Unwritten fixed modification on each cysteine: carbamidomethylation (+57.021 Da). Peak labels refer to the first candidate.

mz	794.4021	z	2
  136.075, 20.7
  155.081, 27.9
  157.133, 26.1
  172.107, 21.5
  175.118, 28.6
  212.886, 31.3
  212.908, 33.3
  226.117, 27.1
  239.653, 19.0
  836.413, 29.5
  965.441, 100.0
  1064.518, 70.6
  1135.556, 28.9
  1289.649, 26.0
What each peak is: internal GP (155.081) | a2 (157.133) | y1 (175.118) | internal PGA (226.117) | y7 (836.413) | y8 (965.441) | y9 (1064.518) | y10 (1135.556) | y12 (1289.649)
Match: ALGGPGAVEAMWTTAR
Est. probability: 0.90
Alternative assignments: none in contention
Theoretical neutral mass: 1586.7875 Da; Precursor mass error: +1.3 ppm; Backbone bonds with an ion: 6 of 15; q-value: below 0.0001; Order taken from the database: A1-G4, P5-G6, A10-A15

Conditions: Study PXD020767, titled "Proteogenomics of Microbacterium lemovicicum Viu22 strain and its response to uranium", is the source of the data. The sample was sourced from Microbacterium sp. LEw-1055. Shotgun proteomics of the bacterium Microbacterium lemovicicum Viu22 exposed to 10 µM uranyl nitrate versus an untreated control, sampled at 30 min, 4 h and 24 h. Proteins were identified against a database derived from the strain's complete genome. Conditions of this sample: strain: Viu22. Digest: trypsin. Instrument used: Q Exactive HF.